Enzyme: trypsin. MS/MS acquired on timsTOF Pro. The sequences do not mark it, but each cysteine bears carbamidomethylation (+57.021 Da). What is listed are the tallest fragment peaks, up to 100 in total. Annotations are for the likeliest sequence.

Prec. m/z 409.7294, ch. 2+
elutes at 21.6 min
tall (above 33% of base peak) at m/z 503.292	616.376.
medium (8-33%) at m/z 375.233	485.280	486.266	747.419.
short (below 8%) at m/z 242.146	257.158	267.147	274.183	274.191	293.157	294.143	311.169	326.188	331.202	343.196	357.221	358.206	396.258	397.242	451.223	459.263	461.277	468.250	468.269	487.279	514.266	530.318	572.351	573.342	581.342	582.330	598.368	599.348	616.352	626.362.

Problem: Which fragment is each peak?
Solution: 274.191: y(2); 375.233: y(3); 503.292: y(4); 616.376: y(5); 747.419: y(6); 257.158: y(2)-NH3; 357.221: y(3)-H2O; 358.206: y(3)-NH3; 485.280: y(4)-H2O; 486.266: y(4)-NH3; 598.368: y(5)-H2O; 599.348: y(5)-NH3; 343.196: internal LQT

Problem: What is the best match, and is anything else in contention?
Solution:
* AMLQTVR - 99%